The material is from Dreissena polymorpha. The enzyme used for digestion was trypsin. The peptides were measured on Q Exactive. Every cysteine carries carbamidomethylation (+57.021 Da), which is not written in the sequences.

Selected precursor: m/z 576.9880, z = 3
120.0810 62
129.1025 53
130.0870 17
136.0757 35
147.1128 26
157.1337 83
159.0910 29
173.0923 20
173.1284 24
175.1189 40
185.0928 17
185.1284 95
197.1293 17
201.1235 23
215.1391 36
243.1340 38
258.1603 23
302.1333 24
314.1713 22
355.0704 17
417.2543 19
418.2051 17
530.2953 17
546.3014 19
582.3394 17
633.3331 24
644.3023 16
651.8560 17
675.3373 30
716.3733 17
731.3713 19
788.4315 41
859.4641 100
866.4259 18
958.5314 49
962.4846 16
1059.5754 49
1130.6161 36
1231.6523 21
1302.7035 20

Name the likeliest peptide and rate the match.
IALEATATVALEEGGRK
Confidence: 99%

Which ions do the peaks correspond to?
y8 859.4641 | b2 185.1284 | a2 157.1337 | y1-H2O 129.1025 | y9 958.5314 | y10 1059.5754 | y7 788.4315 | internal LE 243.1340 | internal LE-CO 215.1391 | y11 1130.6161 | y6 675.3373 | y1 147.1128 | internal TV-CO 173.1284 | internal EAT 302.1333 | internal TV 201.1235 | internal ALE 314.1713 | y12 1231.6523 | internal AT 173.0923 | y13 1302.7035 | y5 546.3014 | y4 417.2543 | y10²⁺ 530.2953 | y14²⁺ 716.3733 | y13²⁺ 651.8560 | y1-NH3 130.0870